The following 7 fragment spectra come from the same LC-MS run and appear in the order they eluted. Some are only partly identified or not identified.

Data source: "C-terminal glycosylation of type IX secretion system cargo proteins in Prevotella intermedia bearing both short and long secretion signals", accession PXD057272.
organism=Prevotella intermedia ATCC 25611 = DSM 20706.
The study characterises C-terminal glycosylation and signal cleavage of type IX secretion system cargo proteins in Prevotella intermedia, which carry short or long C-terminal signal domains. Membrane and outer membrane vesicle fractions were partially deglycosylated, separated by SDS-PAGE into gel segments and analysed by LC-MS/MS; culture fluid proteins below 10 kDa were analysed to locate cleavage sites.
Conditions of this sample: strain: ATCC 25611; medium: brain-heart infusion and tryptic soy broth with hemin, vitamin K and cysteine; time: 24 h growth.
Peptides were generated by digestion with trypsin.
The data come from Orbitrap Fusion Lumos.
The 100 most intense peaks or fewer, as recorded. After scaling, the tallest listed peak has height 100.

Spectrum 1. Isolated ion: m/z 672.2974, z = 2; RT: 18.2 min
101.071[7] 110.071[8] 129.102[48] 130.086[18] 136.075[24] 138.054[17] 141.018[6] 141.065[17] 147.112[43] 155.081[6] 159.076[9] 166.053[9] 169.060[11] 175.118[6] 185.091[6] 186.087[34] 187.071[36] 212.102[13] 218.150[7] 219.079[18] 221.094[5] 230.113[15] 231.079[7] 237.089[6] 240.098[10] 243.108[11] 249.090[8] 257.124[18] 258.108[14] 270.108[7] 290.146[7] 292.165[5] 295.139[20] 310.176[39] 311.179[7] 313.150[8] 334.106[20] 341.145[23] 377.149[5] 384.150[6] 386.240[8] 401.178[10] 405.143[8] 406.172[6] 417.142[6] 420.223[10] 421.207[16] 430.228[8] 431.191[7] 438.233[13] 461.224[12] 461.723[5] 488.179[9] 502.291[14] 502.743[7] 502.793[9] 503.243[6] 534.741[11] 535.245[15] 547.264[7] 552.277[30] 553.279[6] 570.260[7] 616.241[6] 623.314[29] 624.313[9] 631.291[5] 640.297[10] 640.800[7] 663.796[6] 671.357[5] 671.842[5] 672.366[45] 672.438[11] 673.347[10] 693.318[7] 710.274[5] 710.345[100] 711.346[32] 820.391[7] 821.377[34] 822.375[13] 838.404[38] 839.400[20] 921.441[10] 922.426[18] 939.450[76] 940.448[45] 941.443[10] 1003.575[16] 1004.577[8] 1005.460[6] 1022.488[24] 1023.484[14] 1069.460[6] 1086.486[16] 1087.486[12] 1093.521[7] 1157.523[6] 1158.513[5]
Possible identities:
  AN[Deamidated]AM[Oxidation]TQSANQYK - 95%
Fragment assignments: 147.112 (y(1)), 310.176 (y(2)), 438.233 (y(3)), 552.277 (y(4)), 623.314 (y(5)), 710.345 (y(6)), 838.404 (y(7)), 939.450 (y(8)), 1086.486 (y(9)), 1157.523 (y(10)), 187.071 (b(2)), 258.108 (b(3)), 405.143 (b(4)), 129.102 (y(1)-H2O), 130.086 (y(1)-NH3), 292.165 (y(2)-H2O), 420.223 (y(3)-H2O), 421.207 (y(3)-NH3), 535.245 (y(4)-NH3), 693.318 (y(6)-NH3), 820.391 (y(7)-H2O), 821.377 (y(7)-NH3), 921.441 (y(8)-H2O), 922.426 (y(8)-NH3), 461.224 (y(8)-H2O++), 1022.488 (y(9)-CH4SO), 1069.460 (y(9)-NH3), 534.741 (y(9)-H2O++), 1093.521 (y(10)-CH4SO), 570.260 (y(10)-H2O++), 169.060 (b(2)-H2O), 240.098 (b(3)-H2O), 341.145 (b(4)-CH4SO), 488.179 (b(5)-H2O), 616.241 (b(6)-H2O), 159.076 (a(2)), 230.113 (a(3)), 377.149 (a(4)), 640.297 (precursor-CH4SO++), 186.087 (internal AN), 219.079 (internal AM[Oxidation]), 221.094 (internal M[Oxidation]T-CO), 231.079 (internal M[Oxidation]T-H2O), 243.108 (internal NQ), 249.090 (internal M[Oxidation]T), 334.106 (internal N[Deamidated]AM[Oxidation]), 401.178 (internal QSAN), 406.172 (internal NQY), 101.071 (immonium Q), 136.075 (immonium Y), 311.179 (y(2) M+1), 461.723 (y(8)-H2O++ M+1), 553.279 (y(4) M+1), 624.313 (y(5) M+1), 640.800 (precursor-CH4SO++ M+1), 711.346 (y(6) M+1), 822.375 (y(7)-NH3 M+1), 839.400 (y(7) M+1), 940.448 (y(8) M+1), 941.443 (y(8) M+2), 1023.484 (y(9)-CH4SO M+1), 1087.486 (y(9) M+1)

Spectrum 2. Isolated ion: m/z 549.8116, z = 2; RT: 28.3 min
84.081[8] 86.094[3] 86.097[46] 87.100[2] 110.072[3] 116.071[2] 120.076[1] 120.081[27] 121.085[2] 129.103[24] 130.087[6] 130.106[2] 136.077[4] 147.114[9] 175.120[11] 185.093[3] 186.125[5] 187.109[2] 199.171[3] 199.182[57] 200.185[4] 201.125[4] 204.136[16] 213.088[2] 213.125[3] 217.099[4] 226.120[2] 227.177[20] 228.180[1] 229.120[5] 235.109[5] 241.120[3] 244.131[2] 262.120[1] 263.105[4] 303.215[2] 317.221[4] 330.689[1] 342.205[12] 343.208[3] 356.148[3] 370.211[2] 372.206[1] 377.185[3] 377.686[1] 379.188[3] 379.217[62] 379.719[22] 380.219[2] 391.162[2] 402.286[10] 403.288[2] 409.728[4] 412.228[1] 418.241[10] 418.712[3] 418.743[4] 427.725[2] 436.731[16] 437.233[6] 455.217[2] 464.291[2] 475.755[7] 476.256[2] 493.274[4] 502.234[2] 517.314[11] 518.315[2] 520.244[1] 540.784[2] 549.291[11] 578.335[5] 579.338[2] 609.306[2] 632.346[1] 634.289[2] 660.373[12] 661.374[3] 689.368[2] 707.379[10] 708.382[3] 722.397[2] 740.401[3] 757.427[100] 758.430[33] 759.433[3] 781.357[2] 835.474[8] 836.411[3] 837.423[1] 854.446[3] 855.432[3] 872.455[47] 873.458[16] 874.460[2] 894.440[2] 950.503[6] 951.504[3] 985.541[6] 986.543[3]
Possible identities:
  LLDPE[Methyl]DVKR - 90%
Fragment assignments: 175.120 (y(1)), 303.215 (y(2)), 402.286 (y(3)), 517.314 (y(4)), 660.373 (y(5)), 330.689 (y(5)++), 757.427 (y(6)), 379.217 (y(6)++), 872.455 (y(7)), 436.731 (y(7)++), 985.541 (y(8)), 493.274 (y(8)++), 227.177 (b(2)), 342.205 (b(3)), 740.401 (y(6)-NH3), 370.211 (y(6)-H2O++), 854.446 (y(7)-H2O), 855.432 (y(7)-NH3), 427.725 (y(7)-H2O++), 199.182 (a(2)), 185.093 (internal DP-CO), 201.125 (internal LD-CO), 213.088 (internal DP), 213.125 (internal PE[Methyl]-CO), 229.120 (internal LD), 241.120 (internal PE[Methyl]), 356.148 (internal DPE[Methyl]), 455.217 (internal PE[Methyl]DV), 84.081 (immonium K-NH3), 86.097 (immonium L/I), 87.100 (immonium L/I M+1), 200.185 (a(2) M+1), 228.180 (b(2) M+1), 343.208 (b(3) M+1), 379.719 (y(6)++ M+1), 380.219 (y(6)++ M+2), 403.288 (y(3) M+1), 437.233 (y(7)++ M+1), 518.315 (y(4) M+1), 661.374 (y(5) M+1), 758.430 (y(6) M+1), 759.433 (y(6) M+2), 873.458 (y(7) M+1), 874.460 (y(7) M+2), 986.543 (y(8) M+1)

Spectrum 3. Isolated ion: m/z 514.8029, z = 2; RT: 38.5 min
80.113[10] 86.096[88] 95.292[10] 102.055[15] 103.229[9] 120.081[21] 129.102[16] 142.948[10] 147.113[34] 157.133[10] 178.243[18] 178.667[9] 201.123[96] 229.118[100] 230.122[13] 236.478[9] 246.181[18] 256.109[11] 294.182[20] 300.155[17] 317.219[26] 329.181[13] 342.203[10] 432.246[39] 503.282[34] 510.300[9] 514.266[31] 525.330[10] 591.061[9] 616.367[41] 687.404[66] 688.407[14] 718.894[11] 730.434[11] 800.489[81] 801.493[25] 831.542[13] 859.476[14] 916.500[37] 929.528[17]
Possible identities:
  VELALAN[Deamidated]GLK - 99%
Fragment assignments: 147.113 (y(1)), 317.219 (y(3)), 432.246 (y(4)), 503.282 (y(5)), 616.367 (y(6)), 687.404 (y(7)), 800.489 (y(8)), 929.528 (y(9)), 229.118 (b(2)), 342.203 (b(3)), 129.102 (y(1)-H2O), 201.123 (a(2)), 300.155 (internal LAN[Deamidated]), 86.096 (immonium L/I), 102.055 (immonium E), 230.122 (b(2) M+1), 688.407 (y(7) M+1), 801.493 (y(8) M+1)

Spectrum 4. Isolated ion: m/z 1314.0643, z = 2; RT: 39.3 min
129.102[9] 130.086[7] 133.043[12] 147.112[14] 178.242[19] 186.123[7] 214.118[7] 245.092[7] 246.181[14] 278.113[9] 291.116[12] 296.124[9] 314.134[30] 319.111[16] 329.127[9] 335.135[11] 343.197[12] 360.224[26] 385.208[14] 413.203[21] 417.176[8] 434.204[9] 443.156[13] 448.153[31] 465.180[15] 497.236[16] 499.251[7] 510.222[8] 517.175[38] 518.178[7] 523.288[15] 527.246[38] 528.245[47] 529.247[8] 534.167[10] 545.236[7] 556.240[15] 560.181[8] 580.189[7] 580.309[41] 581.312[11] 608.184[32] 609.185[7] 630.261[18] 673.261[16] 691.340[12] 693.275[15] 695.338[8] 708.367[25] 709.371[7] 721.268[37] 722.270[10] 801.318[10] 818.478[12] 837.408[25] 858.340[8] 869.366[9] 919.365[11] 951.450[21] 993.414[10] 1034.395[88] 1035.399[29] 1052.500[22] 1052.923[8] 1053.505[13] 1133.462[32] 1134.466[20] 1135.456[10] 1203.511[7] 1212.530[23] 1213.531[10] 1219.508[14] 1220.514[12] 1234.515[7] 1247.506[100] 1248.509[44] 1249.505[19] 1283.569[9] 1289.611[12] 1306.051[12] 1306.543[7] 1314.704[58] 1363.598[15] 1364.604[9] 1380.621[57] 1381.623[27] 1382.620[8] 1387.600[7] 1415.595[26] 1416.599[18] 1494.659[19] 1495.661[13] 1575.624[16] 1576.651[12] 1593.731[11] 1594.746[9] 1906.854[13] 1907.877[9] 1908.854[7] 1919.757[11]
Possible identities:
  M[Oxidation]YEFLPTDVNPTC[Trioxidation]TNEQGYNVK - 25%
  MYEFLPTDVNP[Oxidation]TC[Trioxidation]TNEQGYNVK - 5%
  MYEFLP[Oxidation]TDVNPTC[Trioxidation]TNEQGYNVK - 5%
Fragment assignments (best match): 147.112 (y(1)), 246.181 (y(2)), 360.224 (y(3)), 523.288 (y(4)), 580.309 (y(5)), 708.367 (y(6)), 837.408 (y(7)), 951.450 (y(8)), 1052.500 (y(9)), 1575.624 (b(13)), 1919.757 (b(16)), 129.102 (y(1)-H2O), 130.086 (y(1)-NH3), 343.197 (y(3)-NH3), 691.340 (y(6)-NH3), 581.312 (y(5) M+1), 709.371 (y(6) M+1), 1053.505 (y(9) M+1)

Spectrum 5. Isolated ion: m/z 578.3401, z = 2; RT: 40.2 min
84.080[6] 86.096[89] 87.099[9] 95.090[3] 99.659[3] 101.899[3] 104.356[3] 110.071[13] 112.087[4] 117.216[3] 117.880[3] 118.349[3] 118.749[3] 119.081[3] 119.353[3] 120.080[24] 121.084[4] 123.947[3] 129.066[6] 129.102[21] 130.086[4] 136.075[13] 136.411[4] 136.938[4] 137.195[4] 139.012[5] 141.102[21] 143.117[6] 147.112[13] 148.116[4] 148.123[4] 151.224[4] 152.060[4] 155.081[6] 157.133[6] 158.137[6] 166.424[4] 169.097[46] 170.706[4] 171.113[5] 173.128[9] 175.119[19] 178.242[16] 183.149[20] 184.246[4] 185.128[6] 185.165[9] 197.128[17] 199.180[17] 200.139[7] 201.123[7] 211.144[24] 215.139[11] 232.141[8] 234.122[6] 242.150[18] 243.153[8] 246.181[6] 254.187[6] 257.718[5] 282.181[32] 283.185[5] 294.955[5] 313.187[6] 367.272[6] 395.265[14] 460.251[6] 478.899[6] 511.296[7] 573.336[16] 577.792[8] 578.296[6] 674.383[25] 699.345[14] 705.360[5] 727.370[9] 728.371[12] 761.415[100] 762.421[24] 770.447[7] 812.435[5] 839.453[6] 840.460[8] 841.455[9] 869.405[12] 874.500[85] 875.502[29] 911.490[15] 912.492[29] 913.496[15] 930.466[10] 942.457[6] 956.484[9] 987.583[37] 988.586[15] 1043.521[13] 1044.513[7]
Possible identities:
  APIISTLVEGR - 99%
Fragment assignments: 175.119 (y(1)), 232.141 (y(2)), 460.251 (y(4)), 573.336 (y(5)), 674.383 (y(6)), 761.415 (y(7)), 874.500 (y(8)), 987.583 (y(9)), 169.097 (b(2)), 282.181 (b(3)), 395.265 (b(4)), 141.102 (a(2)), 254.187 (a(3)), 367.272 (a(4)), 173.128 (internal IS-CO), 183.149 (internal PI-CO), 197.128 (internal TL-H2O), 201.123 (internal IS), 211.144 (internal PI), 215.139 (internal TL), 86.096 (immonium L/I), 112.087 (immonium R-NH3), 87.099 (immonium L/I M+1), 283.185 (b(3) M+1), 762.421 (y(7) M+1), 875.502 (y(8) M+1), 988.586 (y(9) M+1)

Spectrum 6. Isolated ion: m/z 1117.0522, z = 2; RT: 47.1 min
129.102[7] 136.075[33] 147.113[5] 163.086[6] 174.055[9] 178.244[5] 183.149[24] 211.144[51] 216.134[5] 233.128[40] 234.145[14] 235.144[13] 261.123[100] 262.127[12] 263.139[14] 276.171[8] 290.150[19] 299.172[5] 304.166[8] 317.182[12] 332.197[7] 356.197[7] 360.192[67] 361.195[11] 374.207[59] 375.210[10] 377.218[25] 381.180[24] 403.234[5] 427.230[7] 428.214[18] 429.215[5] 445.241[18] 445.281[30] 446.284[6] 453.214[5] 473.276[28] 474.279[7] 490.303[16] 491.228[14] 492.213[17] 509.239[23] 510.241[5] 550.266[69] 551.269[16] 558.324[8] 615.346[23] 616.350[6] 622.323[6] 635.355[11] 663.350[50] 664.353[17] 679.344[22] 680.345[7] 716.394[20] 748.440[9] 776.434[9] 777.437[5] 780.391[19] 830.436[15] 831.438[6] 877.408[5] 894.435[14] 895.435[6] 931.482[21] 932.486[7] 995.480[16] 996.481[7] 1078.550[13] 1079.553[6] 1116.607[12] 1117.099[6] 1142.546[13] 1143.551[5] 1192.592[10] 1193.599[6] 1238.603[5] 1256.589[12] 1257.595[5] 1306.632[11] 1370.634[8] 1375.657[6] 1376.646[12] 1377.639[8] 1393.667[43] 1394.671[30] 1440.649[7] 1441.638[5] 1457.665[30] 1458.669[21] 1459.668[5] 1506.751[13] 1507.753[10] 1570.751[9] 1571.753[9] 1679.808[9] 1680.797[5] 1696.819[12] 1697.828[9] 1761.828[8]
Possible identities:
  IPYVW[Trp->Kynurenin]ISNNFTNTGIQM[Oxidation]SK - 90%
Fragment assignments: 147.113 (y(1)), 234.145 (y(2)), 381.180 (y(3)), 509.239 (y(4)), 622.323 (y(5)), 679.344 (y(6)), 780.391 (y(7)), 894.435 (y(8)), 995.480 (y(9)), 1142.546 (y(10)), 1256.589 (y(11)), 1370.634 (y(12)), 1457.665 (y(13)), 1570.751 (y(14)), 211.144 (b(2)), 374.207 (b(3)), 473.276 (b(4)), 663.350 (b(5)), 776.434 (b(6)), 129.102 (y(1)-H2O), 216.134 (y(2)-H2O), 317.182 (y(3)-CH4SO), 445.241 (y(4)-CH4SO), 491.228 (y(4)-H2O), 492.213 (y(4)-NH3), 558.324 (y(5)-CH4SO), 615.346 (y(6)-CH4SO), 716.394 (y(7)-CH4SO), 830.436 (y(8)-CH4SO), 877.408 (y(8)-NH3), 931.482 (y(9)-CH4SO), 1078.550 (y(10)-CH4SO), 1192.592 (y(11)-CH4SO), 1306.632 (y(12)-CH4SO), 1393.667 (y(13)-CH4SO), 1440.649 (y(13)-NH3), 1506.751 (y(14)-CH4SO), 1696.819 (y(15)-CH4SO), 356.197 (b(3)-H2O), 183.149 (a(2)), 445.281 (a(4)), 635.355 (a(5)), 748.440 (a(6)), 233.128 (internal PY-CO), 235.144 (internal YV-CO), 261.123 (internal PY), 263.139 (internal YV), 276.171 (internal W[Trp->Kynurenin]I-CO), 290.150 (internal VW[Trp->Kynurenin]), 299.172 (internal GIQ), 304.166 (internal W[Trp->Kynurenin]I), 360.192 (internal PYV), 403.234 (internal VW[Trp->Kynurenin]I), 453.214 (internal YVW[Trp->Kynurenin]), 550.266 (internal PYVW[Trp->Kynurenin]), 136.075 (immonium Y), 262.127 (internal PY M+1), 361.195 (internal PYV M+1), 375.210 (b(3) M+1), 446.284 (a(4) M+1), 474.279 (b(4) M+1), 510.241 (y(4) M+1), 551.269 (internal PYVW[Trp->Kynurenin] M+1), 616.350 (y(6)-CH4SO M+1), 664.353 (b(5) M+1), 680.345 (y(6) M+1), 777.437 (b(6) M+1), 831.438 (y(8)-CH4SO M+1), 895.435 (y(8) M+1), 932.486 (y(9)-CH4SO M+1), 996.481 (y(9) M+1), 1079.553 (y(10)-CH4SO M+1), 1143.551 (y(10) M+1), 1193.599 (y(11)-CH4SO M+1), 1257.595 (y(11) M+1), 1394.671 (y(13)-CH4SO M+1), 1458.669 (y(13) M+1), 1459.668 (y(13) M+2), 1507.753 (y(14)-CH4SO M+1), 1571.753 (y(14) M+1), 1697.828 (y(15)-CH4SO M+1)

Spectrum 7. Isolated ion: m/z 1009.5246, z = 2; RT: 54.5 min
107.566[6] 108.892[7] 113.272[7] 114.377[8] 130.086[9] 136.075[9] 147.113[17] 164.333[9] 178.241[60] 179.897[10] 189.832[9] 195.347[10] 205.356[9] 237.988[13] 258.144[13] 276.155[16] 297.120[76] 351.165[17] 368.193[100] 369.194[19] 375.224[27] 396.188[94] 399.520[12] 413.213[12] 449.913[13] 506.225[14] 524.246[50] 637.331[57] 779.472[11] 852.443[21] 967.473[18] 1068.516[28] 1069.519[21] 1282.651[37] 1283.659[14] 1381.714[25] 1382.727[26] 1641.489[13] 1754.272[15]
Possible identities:
  [Glu->pyro-Glu]-EANVQLVTLTDYQSVVEK - 75%
Fragment assignments: 147.113 (y(1)), 276.155 (y(2)), 375.224 (y(3)), 852.443 (y(7)), 967.473 (y(8)), 1068.516 (y(9)), 1282.651 (y(11)), 1381.714 (y(12)), 297.120 (b(3)), 396.188 (b(4)), 524.246 (b(5)), 637.331 (b(6)), 130.086 (y(1)-NH3), 258.144 (y(2)-H2O), 368.193 (a(4)), 413.213 (internal ANVQ), 136.075 (immonium Y), 369.194 (a(4) M+1), 1069.519 (y(9) M+1), 1283.659 (y(11) M+1), 1382.727 (y(12) M+1)